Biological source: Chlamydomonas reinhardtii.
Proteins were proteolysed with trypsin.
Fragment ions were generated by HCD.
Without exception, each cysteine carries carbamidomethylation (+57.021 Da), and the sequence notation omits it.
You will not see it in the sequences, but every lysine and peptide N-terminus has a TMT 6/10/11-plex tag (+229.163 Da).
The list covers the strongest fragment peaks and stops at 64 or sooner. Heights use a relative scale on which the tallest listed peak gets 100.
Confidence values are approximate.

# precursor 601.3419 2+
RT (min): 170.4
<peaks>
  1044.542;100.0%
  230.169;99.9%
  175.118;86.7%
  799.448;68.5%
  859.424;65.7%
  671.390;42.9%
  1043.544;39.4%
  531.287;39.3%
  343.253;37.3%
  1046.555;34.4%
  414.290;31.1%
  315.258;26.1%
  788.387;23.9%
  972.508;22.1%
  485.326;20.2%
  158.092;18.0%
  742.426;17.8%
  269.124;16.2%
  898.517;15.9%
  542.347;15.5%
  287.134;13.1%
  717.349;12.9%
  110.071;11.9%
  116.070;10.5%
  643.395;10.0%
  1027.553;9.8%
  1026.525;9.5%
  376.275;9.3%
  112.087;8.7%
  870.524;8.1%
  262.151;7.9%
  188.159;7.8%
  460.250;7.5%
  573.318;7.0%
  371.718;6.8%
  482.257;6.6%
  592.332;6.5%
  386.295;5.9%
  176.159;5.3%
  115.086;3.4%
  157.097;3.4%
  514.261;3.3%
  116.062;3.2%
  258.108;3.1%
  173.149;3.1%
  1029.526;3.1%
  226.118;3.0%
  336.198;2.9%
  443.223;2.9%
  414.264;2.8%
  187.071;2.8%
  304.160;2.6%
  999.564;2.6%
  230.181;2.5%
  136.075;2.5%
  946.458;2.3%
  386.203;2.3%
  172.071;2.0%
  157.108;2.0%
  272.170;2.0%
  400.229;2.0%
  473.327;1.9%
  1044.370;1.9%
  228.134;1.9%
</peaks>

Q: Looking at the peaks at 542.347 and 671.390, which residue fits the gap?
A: The distance between the peaks is 129.043, which fits the residue mass of glutamate (E), 129.043.

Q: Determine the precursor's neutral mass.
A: Taking the proton mass 1.00728 off the m/z and then multiplying by 2 gives 1200.669 Da.

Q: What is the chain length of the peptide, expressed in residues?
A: 10 residues.

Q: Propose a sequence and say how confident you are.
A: {"LAAGEAGVER": 0.99}

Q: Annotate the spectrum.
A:
* 175.118 = y1 +R
* 304.160 = y2 +E
* 460.250 = y4 +GV
* 531.287 = y5 +A
* 717.349 = y7 +GE
* 788.387 = y8 +A
* 859.424 = y9 +A
* 343.253 = b1 +L
* 414.290 = b2 +A
* 485.326 = b3 +A
* 542.347 = b4 +G
* 671.390 = b5 +E
* 742.426 = b6 +A
* 799.448 = b7 +G
* 898.517 = b8 +V
* 1027.553 = b9 +E
* 157.108 = y1-H2O
* 158.092 = y1-NH3
* 287.134 = y2-NH3
* 386.203 = y3-NH3
* 443.223 = y4-NH3
* 514.261 = y5-NH3
* 315.258 = a1
* 386.295 = a2
* 643.395 = a5
* 870.524 = a8
* 999.564 = a9
* 592.332 = parent-H2O^2
* 157.097 = internal-GV
* 187.071 = internal-GE
* 228.134 = internal-AGV
* 258.108 = internal-AGE
* 112.087 = imm(R-NH3)
* 230.169 = intact tag

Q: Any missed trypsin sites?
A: It has none.

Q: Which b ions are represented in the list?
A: b1, b2, b3, b4, b5, b6, b7, b8 and b9.

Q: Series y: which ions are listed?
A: y1, y2, y4, y5, y7, y8 and y9.

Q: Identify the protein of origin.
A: tRNA ligase phosphodiesterase domain-containing protein (CHLRE_07g352800v5, A0A2K3DLH3), residues 1347 to 1356.